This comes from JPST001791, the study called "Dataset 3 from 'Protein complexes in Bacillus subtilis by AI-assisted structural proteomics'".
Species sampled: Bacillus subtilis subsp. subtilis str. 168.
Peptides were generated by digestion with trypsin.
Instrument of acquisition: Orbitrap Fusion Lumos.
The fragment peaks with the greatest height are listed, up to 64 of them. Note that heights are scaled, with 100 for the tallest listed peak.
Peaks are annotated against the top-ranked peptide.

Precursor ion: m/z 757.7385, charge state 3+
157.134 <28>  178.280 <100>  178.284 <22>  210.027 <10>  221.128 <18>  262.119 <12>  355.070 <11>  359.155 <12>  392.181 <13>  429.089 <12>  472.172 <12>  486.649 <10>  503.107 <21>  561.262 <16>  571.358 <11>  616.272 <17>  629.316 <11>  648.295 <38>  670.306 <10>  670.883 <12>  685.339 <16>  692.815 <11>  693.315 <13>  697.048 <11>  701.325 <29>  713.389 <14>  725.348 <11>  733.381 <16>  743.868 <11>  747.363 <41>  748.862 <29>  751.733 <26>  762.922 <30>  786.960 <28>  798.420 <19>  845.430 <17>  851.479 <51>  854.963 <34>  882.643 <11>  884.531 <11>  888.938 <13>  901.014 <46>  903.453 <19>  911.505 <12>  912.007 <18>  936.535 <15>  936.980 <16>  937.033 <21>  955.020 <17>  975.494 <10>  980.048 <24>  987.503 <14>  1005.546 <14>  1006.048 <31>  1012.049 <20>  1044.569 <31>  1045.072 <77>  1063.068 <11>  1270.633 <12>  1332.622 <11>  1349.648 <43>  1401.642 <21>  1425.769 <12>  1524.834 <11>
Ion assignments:
y5	561.26
y6 +S	648.30
y7 +V	747.36
y9 +GV	903.45
y13++	685.34
y15++ +LI	798.42
y16++ +L	854.96
y17++ +I	911.51
y18++ +S	955.02
y19++ +T	1005.55
b2 +FN	262.12
b13	1425.77
b13++	713.39
b14 +V	1524.83
b14++	762.92
b8-H2O	884.53
parent-H2O+++	751.73
int. SEAA	359.16
y17++ isotope	912.01
y19++ isotope	1006.05
Possible identities:
1. FNTSILLITHDLGVVSEAADR [confident]
Calculated monoisotopic mass: 2270.1907 Da
Bonds covered: 11 of 20
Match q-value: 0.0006
Protein's organism: Bacillus subtilis
Observed mass: 2270.194 Da
Order taken from the database: F1-N2, T9-L12, E17-R21